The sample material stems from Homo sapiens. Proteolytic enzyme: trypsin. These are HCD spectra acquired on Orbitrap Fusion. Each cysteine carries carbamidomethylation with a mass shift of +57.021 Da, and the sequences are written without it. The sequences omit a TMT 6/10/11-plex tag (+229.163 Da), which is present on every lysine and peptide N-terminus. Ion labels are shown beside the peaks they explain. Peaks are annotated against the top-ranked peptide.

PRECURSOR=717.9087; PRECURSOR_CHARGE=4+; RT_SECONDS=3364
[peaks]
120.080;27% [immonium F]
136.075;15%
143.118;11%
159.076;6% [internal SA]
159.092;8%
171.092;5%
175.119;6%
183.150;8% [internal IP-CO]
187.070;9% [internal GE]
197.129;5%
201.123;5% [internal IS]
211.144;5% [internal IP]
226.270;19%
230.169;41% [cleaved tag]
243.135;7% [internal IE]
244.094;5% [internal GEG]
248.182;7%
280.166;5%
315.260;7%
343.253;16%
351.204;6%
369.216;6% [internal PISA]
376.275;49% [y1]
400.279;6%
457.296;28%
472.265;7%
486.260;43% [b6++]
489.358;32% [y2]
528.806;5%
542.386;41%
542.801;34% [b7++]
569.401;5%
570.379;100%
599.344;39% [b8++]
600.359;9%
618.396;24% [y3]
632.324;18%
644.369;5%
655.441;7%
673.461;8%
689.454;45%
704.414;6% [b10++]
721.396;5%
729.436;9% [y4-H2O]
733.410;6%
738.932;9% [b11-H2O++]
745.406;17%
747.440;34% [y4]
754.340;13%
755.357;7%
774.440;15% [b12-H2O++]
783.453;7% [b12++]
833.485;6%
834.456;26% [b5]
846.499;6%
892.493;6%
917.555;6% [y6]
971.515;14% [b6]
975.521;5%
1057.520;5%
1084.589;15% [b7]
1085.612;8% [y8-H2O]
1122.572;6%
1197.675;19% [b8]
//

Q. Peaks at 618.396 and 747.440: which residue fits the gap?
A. Gap 129.044: glutamate (E), residue mass 129.043.

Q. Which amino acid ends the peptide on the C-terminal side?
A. Lysine [K].

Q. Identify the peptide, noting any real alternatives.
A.
* TVEFQHIIPISAVTGEGIEELK (confidence 99%)

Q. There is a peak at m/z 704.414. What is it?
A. The peak at m/z 704.414 belongs to b10++, i.e. the first 10 residues (TVEFQHIIPI), charge 2+.